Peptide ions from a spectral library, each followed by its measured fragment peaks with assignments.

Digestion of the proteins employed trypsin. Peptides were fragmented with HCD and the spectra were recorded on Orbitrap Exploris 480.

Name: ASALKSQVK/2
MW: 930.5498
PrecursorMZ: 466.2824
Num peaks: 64
102.055 11
110.071 6
120.081 7
129.066 5
129.102 100 y1-H2O
130.086 20 y1-NH3
131.081 8 a2
136.076 21
141.066 6 b2-H2O
147.113 46 y1
158.092 4
159.077 9 b2
169.061 4
175.119 5
186.087 10
212.103 11 b3-H2O
216.098 6
221.095 4
230.115 5 b3
230.148 5
242.187 5
244.165 17
246.181 19 y2
247.107 5
248.160 6
272.172 9
275.208 4
374.209 5
387.248 12 y7++
390.717 5
391.200 4
399.232 6
402.236 19
422.718 5
426.237 7
430.764 20 y8++
431.230 9
434.749 27
457.273 11 parent-H2O++
458.232 5
461.276 10 y4
472.277 19
475.324 5
502.247 11
520.243 11
551.782 7
583.288 4
583.791 5
589.368 13 y5
600.374 8
619.309 4
630.314 5
633.323 6
660.309 7
663.404 6
683.292 12
686.386 4 b7
687.297 6
702.453 10 y6
725.345 5
747.412 9
773.489 10 y7
784.356 4
794.339 6
Reliability: very strong

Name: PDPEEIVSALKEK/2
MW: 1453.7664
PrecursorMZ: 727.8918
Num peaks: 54
102.055 1 imm(E)
129.102 6 y1-H2O
130.086 1 y1-NH3
138.080 1
147.112 4 y1
171.113 1
185.092 13 a2
199.107 4 internal-PE-CO
213.087 25 b2
227.102 9 internal-PE
229.093 1
230.113 2
231.097 1
240.133 2
258.144 3 y2-H2O
276.155 4 y2
310.140 1 b3
342.130 2 internal-DPE
356.145 10 internal-PEE
404.251 4 y3
439.183 4 b4
441.234 2
457.264 1
469.229 6 internal-PEEI
471.171 2 internal-DPEE
517.334 2 y4
548.796 2
568.209 6
568.311 2
569.223 1
573.324 2 y10++
584.258 1
588.371 3 y5
603.840 2
612.845 5 y11-H2O++
621.850 100 y11++
653.316 1 a6
655.337 1
675.403 13 y6
679.363 13 y12++
681.309 5 b6
718.884 4 parent-H2O++
774.470 18 y7
780.379 2 b7
839.449 1
887.554 13 y8
977.498 1
998.597 1
1016.598 15 y9
1051.527 1 b10
1096.586 3
1145.641 7 y10
1242.694 28 y11
1357.714 5 y12
Reliability: very strong

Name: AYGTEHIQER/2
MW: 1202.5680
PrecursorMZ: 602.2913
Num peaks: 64
102.055 4 imm(E)
107.721 4
110.071 10 imm(H)
129.102 23
136.076 66 imm(Y)
147.113 5
159.076 5 internal-GT
159.113 6
175.119 26 y1
187.108 7
207.113 93 a2
235.107 26 b2
244.129 5
270.108 4
292.129 12 b3
304.161 9 y2
341.685 21 y5++
348.156 3
375.167 4 b4-H2O
393.176 4 b4
397.200 7 y6-H2O++
406.206 7 y6++
425.176 3 internal-GTEH
432.220 31 y3
433.231 3
447.724 5 y7-H2O++
456.730 18 y7++
460.256 4
476.235 19 y8-H2O++
485.241 79 y8++
504.207 4 b5-H2O
509.789 5
538.261 4
545.305 36 y4
548.771 4
557.767 12 y9-H2O++
566.772 56 y9++
575.767 3
584.279 6
584.774 14
593.283 25 parent-H2O++
596.256 3
631.284 7 a6
656.808 5
659.278 13 b6
662.370 5
682.363 59 y5
700.325 12
724.311 3
744.367 4 a7
772.361 8 b7
781.857 16
811.405 35 y6
818.454 7
881.413 4
900.415 3 b8
912.452 18 y7
919.500 9
951.466 9 y8-H2O
952.453 7 y8-NH3
969.475 100 y8
1018.563 5
1029.465 4 b9
1132.537 4 y9
Reliability: very strong